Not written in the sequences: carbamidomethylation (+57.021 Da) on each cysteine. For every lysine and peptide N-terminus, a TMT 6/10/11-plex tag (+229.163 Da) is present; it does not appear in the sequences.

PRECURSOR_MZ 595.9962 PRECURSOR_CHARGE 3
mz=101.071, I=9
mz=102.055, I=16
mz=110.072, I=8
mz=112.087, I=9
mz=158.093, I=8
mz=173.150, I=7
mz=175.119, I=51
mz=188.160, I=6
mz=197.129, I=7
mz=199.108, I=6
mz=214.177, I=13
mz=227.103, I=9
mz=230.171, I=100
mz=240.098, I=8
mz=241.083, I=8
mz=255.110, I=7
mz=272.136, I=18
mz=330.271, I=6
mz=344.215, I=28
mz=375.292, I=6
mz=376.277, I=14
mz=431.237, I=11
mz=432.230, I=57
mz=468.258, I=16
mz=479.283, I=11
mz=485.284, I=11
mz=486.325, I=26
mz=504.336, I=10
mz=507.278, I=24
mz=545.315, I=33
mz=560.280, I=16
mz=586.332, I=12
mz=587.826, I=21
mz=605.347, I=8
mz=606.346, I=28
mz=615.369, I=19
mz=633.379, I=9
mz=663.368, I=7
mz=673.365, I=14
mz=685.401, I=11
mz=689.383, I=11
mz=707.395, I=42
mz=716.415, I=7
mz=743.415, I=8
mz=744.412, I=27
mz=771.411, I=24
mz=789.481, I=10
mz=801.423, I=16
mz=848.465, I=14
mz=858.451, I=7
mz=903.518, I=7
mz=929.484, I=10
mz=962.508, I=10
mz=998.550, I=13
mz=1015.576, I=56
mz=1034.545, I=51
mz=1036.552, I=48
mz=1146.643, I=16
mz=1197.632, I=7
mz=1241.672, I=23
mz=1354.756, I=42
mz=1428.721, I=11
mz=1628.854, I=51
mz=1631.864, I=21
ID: SDIPEPEREQK
ID confidence: high
PTMs: only the fixed ones
Explained intensity: 39%
Bonds covered: 7 of 10
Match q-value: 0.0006
Taxon: Homo sapiens
Measured neutral mass: 1784.967 Da
Order not shown by the fragments: S1-D2, P4-E5, P6-E7
Fragment assignments:
mz=101.071, I=9, annotation=immonium Q
mz=102.055, I=16, annotation=immonium E
mz=110.072, I=8, annotation=unassigned
mz=112.087, I=9, annotation=immonium R-17
mz=158.093, I=8, annotation=unassigned
mz=173.150, I=7, annotation=unassigned
mz=175.119, I=51, annotation=unassigned
mz=188.160, I=6, annotation=unassigned
mz=197.129, I=7, annotation=unassigned
mz=199.108, I=6, annotation=unassigned
mz=214.177, I=13, annotation=unassigned
mz=227.103, I=9, annotation=unassigned
mz=230.171, I=100, annotation=whole tag
mz=240.098, I=8, annotation=unassigned
mz=241.083, I=8, annotation=unassigned
mz=255.110, I=7, annotation=unassigned
mz=272.136, I=18, annotation=unassigned
mz=330.271, I=6, annotation=unassigned
mz=344.215, I=28, annotation=unassigned
mz=375.292, I=6, annotation=unassigned
mz=376.277, I=14, annotation=y1
mz=431.237, I=11, annotation=unassigned
mz=432.230, I=57, annotation=b2
mz=468.258, I=16, annotation=unassigned
mz=479.283, I=11, annotation=unassigned
mz=485.284, I=11, annotation=unassigned
mz=486.325, I=26, annotation=y2-18
mz=504.336, I=10, annotation=y2
mz=507.278, I=24, annotation=unassigned
mz=545.315, I=33, annotation=b3
mz=560.280, I=16, annotation=unassigned
mz=586.332, I=12, annotation=unassigned
mz=587.826, I=21, annotation=unassigned
mz=605.347, I=8, annotation=unassigned
mz=606.346, I=28, annotation=unassigned
mz=615.369, I=19, annotation=y3-18
mz=633.379, I=9, annotation=y3
mz=663.368, I=7, annotation=unassigned
mz=673.365, I=14, annotation=unassigned
mz=685.401, I=11, annotation=unassigned
mz=689.383, I=11, annotation=unassigned
mz=707.395, I=42, annotation=unassigned
mz=716.415, I=7, annotation=unassigned
mz=743.415, I=8, annotation=a5
mz=744.412, I=27, annotation=unassigned
mz=771.411, I=24, annotation=b5
mz=789.481, I=10, annotation=y4
mz=801.423, I=16, annotation=unassigned
mz=848.465, I=14, annotation=unassigned
mz=858.451, I=7, annotation=unassigned
mz=903.518, I=7, annotation=unassigned
mz=929.484, I=10, annotation=unassigned
mz=962.508, I=10, annotation=unassigned
mz=998.550, I=13, annotation=y6-17
mz=1015.576, I=56, annotation=y6
mz=1034.545, I=51, annotation=unassigned
mz=1036.552, I=48, annotation=unassigned
mz=1146.643, I=16, annotation=unassigned
mz=1197.632, I=7, annotation=unassigned
mz=1241.672, I=23, annotation=y8
mz=1354.756, I=42, annotation=y9
mz=1428.721, I=11, annotation=unassigned
mz=1628.854, I=51, annotation=unassigned
mz=1631.864, I=21, annotation=unassigned

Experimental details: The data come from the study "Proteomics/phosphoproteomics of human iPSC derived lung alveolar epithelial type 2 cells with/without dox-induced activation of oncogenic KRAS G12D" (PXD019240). In terms of species, the sample is from Homo sapiens. Experimental condition: strain: iPSC line with NKX2-1 GFP and SFTPC tdTomato reporters; material: iPSC-derived alveolar epithelial type 2 cells; genotype: doxycycline-inducible KRAS G12D in AAVS1; extract: whole proteome; tmt mix: doxycycline vs vehicle. Protein digestion was performed with trypsin. Tandem mass spectra were obtained on Q Exactive HF-X. Fragment peaks have been charge-reduced to 1+ wherever their charge could be determined.